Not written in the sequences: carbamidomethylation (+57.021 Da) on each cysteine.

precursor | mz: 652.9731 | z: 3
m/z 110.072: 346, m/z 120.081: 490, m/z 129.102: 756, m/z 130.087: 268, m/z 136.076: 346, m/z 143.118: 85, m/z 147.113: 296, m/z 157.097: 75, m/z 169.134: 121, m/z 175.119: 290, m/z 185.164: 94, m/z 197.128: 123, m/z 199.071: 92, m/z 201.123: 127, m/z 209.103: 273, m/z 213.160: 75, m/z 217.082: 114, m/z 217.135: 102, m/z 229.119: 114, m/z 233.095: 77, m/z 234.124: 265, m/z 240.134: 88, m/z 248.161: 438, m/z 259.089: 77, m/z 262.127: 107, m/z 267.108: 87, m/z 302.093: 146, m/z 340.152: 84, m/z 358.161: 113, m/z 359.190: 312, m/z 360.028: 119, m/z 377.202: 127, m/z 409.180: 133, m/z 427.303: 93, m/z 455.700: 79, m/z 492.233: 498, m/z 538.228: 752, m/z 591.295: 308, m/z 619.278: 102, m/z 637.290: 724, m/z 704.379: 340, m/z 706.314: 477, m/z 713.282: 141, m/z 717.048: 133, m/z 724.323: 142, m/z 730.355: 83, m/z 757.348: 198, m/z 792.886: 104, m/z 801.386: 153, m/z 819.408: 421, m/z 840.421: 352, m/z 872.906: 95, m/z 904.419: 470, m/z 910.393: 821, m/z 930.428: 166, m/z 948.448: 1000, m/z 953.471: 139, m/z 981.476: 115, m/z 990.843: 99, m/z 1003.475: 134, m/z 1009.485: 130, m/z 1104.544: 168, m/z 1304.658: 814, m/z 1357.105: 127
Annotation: y1 = 147.113 | y2 = 248.161 | y3 = 377.202 | y4 = 492.233 | y5 = 591.295 | y6 = 704.379 | y7 = 819.408 | y8 = 948.448 | y10 = 1104.544 | b2 = 209.103 | b4 = 409.180 | b5 = 538.228 | b6 = 637.290 | b7 = 724.323 | b9 = 910.393 | b9(2+) = 455.700 | y1-H2O = 129.102 | y1-NH3 = 130.087 | y3-H2O = 359.190 | y7-H2O = 801.386 | y8-H2O = 930.428 | b3-H2O = 262.127 | b6-H2O = 619.278 | b7-H2O = 706.314 | int(GV) = 157.097 | int(LV-CO) = 185.164 | int(SE-H2O) = 199.071 | int(EV-CO) = 201.123 | int(LV) = 213.160 | int(SE) = 217.082 | int(EV) = 229.119 | int(EEV-H2O) = 340.152 | int(EEV) = 358.161 | imm H = 110.072
Possible identities: {"HAAEEVSEGVEDLVDETK": "confident"}
Precursor error: +0.8 ppm
Bond coverage: 15 of 17
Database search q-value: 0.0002
Organism: Apis mellifera
Precursor neutral mass: 1955.897 Da
Residues whose order the peaks leave open: H1-A2, A3-E4

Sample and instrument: The specimen is from Apis mellifera. Cleavage enzyme: trypsin. Data were collected on Q Exactive.